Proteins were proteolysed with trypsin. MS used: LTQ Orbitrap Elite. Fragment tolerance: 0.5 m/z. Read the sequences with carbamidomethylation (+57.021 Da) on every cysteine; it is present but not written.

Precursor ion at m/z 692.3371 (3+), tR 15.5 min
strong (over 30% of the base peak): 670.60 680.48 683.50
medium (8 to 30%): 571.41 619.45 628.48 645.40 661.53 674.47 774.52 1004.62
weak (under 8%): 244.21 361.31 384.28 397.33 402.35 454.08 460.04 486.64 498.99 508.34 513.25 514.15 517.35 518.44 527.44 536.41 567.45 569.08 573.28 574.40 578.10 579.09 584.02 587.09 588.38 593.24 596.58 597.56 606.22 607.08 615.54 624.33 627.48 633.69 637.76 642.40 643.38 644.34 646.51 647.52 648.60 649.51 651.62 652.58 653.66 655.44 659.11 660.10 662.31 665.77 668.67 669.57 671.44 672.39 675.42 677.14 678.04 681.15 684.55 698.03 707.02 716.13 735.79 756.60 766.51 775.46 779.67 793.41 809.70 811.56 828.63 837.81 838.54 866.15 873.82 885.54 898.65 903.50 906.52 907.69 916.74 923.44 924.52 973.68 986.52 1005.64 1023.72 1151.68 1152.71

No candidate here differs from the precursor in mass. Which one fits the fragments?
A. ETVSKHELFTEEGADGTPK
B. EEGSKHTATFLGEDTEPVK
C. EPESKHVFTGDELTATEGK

A
b and y ions matched: 22 for A, 5 for B and 6 for C.

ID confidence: 99%
What each peak is: 628.48 y7-NH3, 774.52 y8, 571.41 y6-NH3, 645.40 y7, 1004.62 y10, 903.50 y9, 588.38 y6, 1005.64 y10 M+1, 402.35 y4, 1151.68 y11, 775.46 y8 M+1, 1152.71 y11 M+1